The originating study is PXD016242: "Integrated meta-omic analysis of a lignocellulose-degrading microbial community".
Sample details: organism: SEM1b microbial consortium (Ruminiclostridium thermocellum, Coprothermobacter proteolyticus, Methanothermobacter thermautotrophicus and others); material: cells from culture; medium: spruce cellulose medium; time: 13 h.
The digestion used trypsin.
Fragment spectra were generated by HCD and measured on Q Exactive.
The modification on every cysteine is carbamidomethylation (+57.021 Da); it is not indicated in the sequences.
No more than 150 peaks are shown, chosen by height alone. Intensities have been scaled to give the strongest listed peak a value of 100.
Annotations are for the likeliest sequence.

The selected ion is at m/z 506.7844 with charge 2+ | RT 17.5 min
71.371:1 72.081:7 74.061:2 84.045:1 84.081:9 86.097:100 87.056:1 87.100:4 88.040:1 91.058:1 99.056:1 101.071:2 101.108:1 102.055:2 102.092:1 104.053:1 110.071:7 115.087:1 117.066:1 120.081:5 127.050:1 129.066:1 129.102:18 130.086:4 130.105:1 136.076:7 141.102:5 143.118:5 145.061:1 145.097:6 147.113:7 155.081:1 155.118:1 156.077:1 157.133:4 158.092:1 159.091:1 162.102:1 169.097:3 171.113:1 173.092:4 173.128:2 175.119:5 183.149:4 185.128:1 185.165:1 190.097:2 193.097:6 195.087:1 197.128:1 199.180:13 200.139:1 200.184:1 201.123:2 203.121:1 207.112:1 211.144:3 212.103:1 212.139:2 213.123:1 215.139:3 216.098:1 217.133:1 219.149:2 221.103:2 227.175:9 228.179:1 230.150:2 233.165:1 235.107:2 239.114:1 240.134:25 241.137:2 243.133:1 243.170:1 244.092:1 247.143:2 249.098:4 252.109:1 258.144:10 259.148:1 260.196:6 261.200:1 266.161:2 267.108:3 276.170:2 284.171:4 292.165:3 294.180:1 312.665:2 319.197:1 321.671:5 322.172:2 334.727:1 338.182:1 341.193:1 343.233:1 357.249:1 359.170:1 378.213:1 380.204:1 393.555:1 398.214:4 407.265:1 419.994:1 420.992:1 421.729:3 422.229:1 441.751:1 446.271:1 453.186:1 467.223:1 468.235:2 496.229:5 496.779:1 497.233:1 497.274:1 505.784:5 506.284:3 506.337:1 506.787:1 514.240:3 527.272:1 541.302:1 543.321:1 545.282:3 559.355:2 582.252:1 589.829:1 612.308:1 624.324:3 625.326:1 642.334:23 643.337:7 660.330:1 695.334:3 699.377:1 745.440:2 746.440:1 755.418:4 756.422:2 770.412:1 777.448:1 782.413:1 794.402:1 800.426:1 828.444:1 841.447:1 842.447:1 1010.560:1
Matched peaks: imm. K-NH3 = 84.081; imm. L/I = 86.097; imm. L/I isotope = 87.100; imm. K = 101.108; imm. H = 110.071; a2 = 117.066; imm. F = 120.081; b2-H2O = 127.050; y1-H2O = 129.102; y1-NH3 = 130.086; y1-H2O isotope = 130.105; b2 = 145.061; y1 = 147.113; SI-CO internal = 173.128; LP-CO internal = 183.149; GH internal = 195.087; IL-CO internal = 199.180; IL-CO internal isotope = 200.184; SI internal = 201.123; LP internal = 211.144; IL internal = 227.175; IL internal isotope = 228.179; a3 = 230.150; b3-H2O = 240.134; b3-H2O isotope = 241.137; GGH internal = 252.109; b3 = 258.144; b3 isotope = 259.148; y2-H2O = 266.161; y2 = 284.171; y6²⁺ = 321.671; y6²⁺ isotope = 322.172; y3 = 341.193; PFGG internal = 359.170; y7²⁺ = 378.213; y4-H2O = 380.204; y4 = 398.214; PFGGH internal = 496.229; PFGGH internal isotope = 497.233; y5 = 545.282; y6 = 642.334; y6 isotope = 643.337; y7 = 755.418; y7 isotope = 756.422
Suggested sequence: GSILPFGGHK
Conf.: 99%
Runners-up: none found
PTMs: none | Formula: C47H73N13O12 | Monoisotopic mass: 1011.5502 Da | Error: +4.0 ppm | Cleavages seen: 8 of 9 | From protein: L-sulfolactate dehydrogenase (comC, O27273) | Stretches of unproven order: G1-S2